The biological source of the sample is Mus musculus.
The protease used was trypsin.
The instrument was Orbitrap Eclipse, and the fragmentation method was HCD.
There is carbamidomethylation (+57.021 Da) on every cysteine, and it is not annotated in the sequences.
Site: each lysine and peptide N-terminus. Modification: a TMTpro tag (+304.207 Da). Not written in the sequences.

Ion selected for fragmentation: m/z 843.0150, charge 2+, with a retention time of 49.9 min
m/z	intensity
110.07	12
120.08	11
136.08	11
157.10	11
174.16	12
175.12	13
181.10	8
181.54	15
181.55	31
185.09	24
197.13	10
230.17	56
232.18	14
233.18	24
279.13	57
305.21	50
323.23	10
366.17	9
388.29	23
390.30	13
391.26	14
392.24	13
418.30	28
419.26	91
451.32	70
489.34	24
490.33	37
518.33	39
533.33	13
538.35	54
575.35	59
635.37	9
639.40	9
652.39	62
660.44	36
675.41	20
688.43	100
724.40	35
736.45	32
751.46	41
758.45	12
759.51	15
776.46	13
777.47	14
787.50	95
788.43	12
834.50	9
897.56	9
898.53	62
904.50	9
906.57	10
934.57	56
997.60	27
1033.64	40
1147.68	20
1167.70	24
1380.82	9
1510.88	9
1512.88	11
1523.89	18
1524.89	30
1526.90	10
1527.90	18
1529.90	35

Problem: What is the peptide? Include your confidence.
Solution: NVGLVFVNSK
Est. probability: 99%

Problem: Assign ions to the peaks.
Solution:
ion	m/z
F immonium	120.08
int(VG)	157.10
whole tag	305.21
a1	391.26
b1	419.26
y1	451.32
a2	490.33
b2	518.33
y2	538.35
b3	575.35
y3-NH3	635.37
y3	652.39
a4	660.44
b4	688.43
y4	751.46
a5	759.51
b5	787.50
prec-NH3^2+	834.50
y5	898.53
a6	906.57
b6	934.57
y6	997.60
b7	1033.64
b8	1147.68
y8	1167.70

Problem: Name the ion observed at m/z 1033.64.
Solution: That peak, m/z 1033.64, is b7: the first 7 residues (NVGLVFV), charge 1+.

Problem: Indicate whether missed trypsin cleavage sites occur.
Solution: There are none.

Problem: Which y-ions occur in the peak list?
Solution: y1, y2, y3, y4, y5, y6 and y8.